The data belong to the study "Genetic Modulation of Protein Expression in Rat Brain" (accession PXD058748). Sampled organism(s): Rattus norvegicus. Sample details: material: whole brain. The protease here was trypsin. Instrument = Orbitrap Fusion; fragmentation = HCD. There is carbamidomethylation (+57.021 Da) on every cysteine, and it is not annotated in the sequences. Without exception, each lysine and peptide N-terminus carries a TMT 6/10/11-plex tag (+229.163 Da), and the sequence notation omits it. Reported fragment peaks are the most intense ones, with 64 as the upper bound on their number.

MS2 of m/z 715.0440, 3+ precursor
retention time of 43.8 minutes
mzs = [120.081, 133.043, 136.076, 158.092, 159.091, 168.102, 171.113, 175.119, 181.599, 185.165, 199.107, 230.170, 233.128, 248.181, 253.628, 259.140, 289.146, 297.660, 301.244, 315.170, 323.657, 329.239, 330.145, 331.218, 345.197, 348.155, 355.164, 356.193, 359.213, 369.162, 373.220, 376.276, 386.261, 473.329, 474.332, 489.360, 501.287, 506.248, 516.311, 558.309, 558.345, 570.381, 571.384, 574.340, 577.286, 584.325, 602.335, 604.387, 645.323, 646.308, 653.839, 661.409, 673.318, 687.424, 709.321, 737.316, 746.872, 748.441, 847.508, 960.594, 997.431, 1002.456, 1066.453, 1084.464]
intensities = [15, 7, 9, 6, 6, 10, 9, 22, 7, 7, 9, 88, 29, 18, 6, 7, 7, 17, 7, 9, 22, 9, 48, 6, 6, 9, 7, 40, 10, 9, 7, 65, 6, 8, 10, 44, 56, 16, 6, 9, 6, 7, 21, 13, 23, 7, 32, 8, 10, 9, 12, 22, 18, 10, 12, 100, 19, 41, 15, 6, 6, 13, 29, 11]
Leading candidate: EM[Oxidation]ACPYSVLVSGDIK [near certain, 99%]
Mods: oxidation on M2; Calculated monoisotopic mass: 2142.1107 Da; Mass error: -0.2 ppm; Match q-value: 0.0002; Measured neutral mass: 2142.110 Da; Residues the ladder does not order: P5-Y6
Annotation: [(133.043, "imm(C(cam))"), (136.076, "imm(Y)"), (230.170, "whole tag"), (330.145, "internal PYS-H2O"), (331.218, "a(1)"), (348.155, "internal PYS"), (359.213, "b(1)"), (376.276, "y(1)"), (489.360, "y(2)"), (506.248, "b(2)"), (577.286, "b(3)"), (604.387, "y(3)"), (661.409, "y(4)"), (673.318, "b(4)-CH4SO"), (709.321, "a(4)"), (737.316, "b(4)"), (748.441, "y(5)"), (847.508, "y(6)"), (960.594, "y(7)"), (997.431, "b(6)"), (1066.453, "b(7)-H2O"), (1084.464, "b(7)")]